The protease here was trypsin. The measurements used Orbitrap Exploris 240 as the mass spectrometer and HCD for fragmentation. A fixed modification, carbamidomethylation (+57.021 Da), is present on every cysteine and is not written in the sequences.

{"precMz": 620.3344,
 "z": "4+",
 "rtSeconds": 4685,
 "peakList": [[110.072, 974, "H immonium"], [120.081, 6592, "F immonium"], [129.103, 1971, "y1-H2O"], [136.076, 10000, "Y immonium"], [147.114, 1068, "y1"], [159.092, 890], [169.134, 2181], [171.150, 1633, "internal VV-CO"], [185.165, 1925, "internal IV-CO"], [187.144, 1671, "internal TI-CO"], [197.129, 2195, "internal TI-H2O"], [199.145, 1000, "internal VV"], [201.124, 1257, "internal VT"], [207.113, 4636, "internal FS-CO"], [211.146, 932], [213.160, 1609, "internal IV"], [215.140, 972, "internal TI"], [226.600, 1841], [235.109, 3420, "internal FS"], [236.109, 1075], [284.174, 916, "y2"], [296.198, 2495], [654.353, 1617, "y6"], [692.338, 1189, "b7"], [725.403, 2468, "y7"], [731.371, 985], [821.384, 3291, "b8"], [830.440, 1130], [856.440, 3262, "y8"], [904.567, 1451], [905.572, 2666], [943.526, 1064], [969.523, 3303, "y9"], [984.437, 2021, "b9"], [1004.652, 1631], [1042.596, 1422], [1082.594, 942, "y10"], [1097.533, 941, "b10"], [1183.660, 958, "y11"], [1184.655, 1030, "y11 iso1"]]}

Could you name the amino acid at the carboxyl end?
K, that is, lysine.

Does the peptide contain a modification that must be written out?
No.

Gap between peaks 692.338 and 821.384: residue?
The gap is 129.046, which matches glutamate (E), residue mass 129.043.

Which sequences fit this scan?
KASGFSNEYIVVTILMAAEGIHK
P(correct): 99%
Runners-up: nothing close

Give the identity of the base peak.
Peak m/z 136.076 -> Y immonium: the immonium ion of tyrosine.

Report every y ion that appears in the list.
y1, y2, y6, y7, y8, y9, y10 and y11.

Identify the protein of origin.
FLUCTUATING-LIGHT-ACCLIMATION protein 1, chloroplastic (FLAP1, Q8RWI0), residues 313 to 335 (not unique: other genes encoding it, 1).

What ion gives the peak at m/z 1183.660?
m/z: 1183.660 | Ion: y11 | Description: the last 11 residues (TILMAAEGIHK), charge 1+